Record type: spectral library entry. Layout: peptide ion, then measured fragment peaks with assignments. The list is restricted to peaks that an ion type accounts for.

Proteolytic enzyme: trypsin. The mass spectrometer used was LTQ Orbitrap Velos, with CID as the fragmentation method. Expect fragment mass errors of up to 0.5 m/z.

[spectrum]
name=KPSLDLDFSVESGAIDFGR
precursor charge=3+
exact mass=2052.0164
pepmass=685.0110
379.23 Th / 24 y(3),
494.27 Th / 86 y(4),
495.27 Th / 17 y(4) isotope,
542.91 Th / 20 b(10)-18^2,
607.34 Th / 100 y(5),
608.33 Th / 18 y(5) isotope,
616.52 Th / 63 b(11)^2,
659.99 Th / 80 b(12)^2,
678.40 Th / 33 y(6),
724.04 Th / 65 b(14)^2,
735.42 Th / 73 y(7),
736.51 Th / 28 y(7) isotope,
780.67 Th / 55 b(15)^2,
822.41 Th / 56 y(8),
823.43 Th / 21 y(8) isotope,
838.09 Th / 54 b(16)^2,
951.58 Th / 40 y(9),
952.58 Th / 20 y(9) isotope,
1003.57 Th / 10 b(9),
1102.61 Th / 15 b(10)
Assignment confidence: firm, 99%

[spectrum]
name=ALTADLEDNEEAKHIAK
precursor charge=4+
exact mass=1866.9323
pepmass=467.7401
157.05 Th / 3 a(2),
185.04 Th / 2 b(2),
200.15 Th / 5 y(2)-18,
450.37 Th / 3 y(4)-18,
520.44 Th / 5 y(9)^2,
562.15 Th / 100 y(15)^3,
567.28 Th / 7 b(6)-18,
568.42 Th / 2 b(6)-18 isotope,
577.96 Th / 27 y(10)^2,
642.52 Th / 11 y(11)^2,
756.53 Th / 14 y(13)^2
Assignment confidence: firm, 99%

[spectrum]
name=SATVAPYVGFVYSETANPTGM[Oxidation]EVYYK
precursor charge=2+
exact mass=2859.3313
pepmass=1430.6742
473.43 Th / 9 y(3),
701.43 Th / 9 y(5),
771.51 Th / 18 b(8)-18,
772.58 Th / 9 b(8)-18 isotope,
789.60 Th / 9 b(8),
848.32 Th / 8 y(6),
905.43 Th / 7 y(7),
975.61 Th / 8 b(10)-18,
1085.59 Th / 10 y(9)-18,
1092.58 Th / 7 b(11),
1103.59 Th / 73 y(9),
1104.76 Th / 28 y(9) isotope,
1216.32 Th / 100 y(21)^2,
1217.61 Th / 62 y(10),
1218.54 Th / 19 y(10) isotope,
1252.00 Th / 45 y(22)^2,
1255.75 Th / 8 b(12),
1288.77 Th / 23 y(11),
1289.65 Th / 13 y(11) isotope,
1292.24 Th / 7 y(23)-18^2,
1351.82 Th / 7 y(24)^2,
1389.85 Th / 51 y(12),
1390.77 Th / 10 y(12) isotope,
1453.61 Th / 7 b(14)-18,
1518.75 Th / 21 y(13),
1554.89 Th / 7 b(15)-18,
1572.91 Th / 11 b(15),
1605.70 Th / 43 y(14),
1606.70 Th / 16 y(14) isotope,
1625.67 Th / 18 b(16)-18,
1643.95 Th / 13 b(16),
1739.76 Th / 22 b(17)-18,
1757.81 Th / 33 b(17),
1758.78 Th / 20 b(17) isotope,
1768.85 Th / 66 y(15),
1769.85 Th / 49 y(15) isotope,
1867.84 Th / 19 y(16),
1868.92 Th / 16 y(16) isotope,
1997.00 Th / 7 y(17)-18
Assignment confidence: firm, 99%

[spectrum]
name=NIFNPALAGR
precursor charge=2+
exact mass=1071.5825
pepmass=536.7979
200.10 Th / 21 a(2),
228.12 Th / 12 b(2),
303.19 Th / 5 y(3),
375.24 Th / 10 b(3),
423.26 Th / 3 y(8)^2,
487.35 Th / 6 y(5),
489.30 Th / 11 b(4),
527.99 Th / 16 parent-18^2,
584.42 Th / 33 y(6),
698.55 Th / 35 y(7),
753.49 Th / 3 b(7)-17,
770.57 Th / 3 b(7),
824.52 Th / 3 b(8)-17,
841.52 Th / 3 b(8),
845.54 Th / 100 y(8)
Assignment confidence: firm, 99%